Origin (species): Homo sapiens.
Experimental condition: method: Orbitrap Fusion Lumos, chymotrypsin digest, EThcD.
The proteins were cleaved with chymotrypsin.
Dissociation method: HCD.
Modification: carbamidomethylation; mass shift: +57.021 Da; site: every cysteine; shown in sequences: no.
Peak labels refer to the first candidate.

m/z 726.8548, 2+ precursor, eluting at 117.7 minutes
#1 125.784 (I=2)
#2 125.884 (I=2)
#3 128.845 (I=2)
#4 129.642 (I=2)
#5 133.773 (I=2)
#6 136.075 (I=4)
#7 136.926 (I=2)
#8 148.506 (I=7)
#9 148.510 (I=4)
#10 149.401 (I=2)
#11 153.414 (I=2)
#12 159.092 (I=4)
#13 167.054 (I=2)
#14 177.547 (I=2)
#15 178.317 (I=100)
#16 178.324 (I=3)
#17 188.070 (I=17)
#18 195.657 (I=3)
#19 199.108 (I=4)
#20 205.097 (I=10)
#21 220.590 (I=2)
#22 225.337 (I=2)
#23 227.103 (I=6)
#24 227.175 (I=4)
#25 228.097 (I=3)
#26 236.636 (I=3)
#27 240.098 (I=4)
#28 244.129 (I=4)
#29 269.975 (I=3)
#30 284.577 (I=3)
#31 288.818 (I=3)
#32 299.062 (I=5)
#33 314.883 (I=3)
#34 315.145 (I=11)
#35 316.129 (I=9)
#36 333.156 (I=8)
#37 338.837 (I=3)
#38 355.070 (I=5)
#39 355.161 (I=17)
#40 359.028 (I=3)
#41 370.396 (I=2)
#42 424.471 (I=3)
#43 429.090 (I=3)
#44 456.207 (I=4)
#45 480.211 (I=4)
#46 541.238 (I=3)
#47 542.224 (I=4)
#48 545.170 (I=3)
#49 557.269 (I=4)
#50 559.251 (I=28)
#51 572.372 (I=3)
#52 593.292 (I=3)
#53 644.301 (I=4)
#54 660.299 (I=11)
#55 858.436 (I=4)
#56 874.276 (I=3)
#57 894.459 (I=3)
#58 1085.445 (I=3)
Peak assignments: Y immonium (136.075); W immonium (159.092); y1 (205.097); y2-H2O (315.145); y2-NH3 (316.129); y2 (333.156); PEQ internal (355.161); TPEQ internal (456.207); b5 (480.211); y4-H2O (541.238); y4-NH3 (542.224); y4 (559.251); b6 (593.292); y5 (660.299); b9 (894.459)
ID: AASSYLSLTPEQW
Probability: 0.99
Modifications: none | Elemental formula: C66H97N15O22 | Error: +1.2 ppm | Neutral mass: 1451.695 Da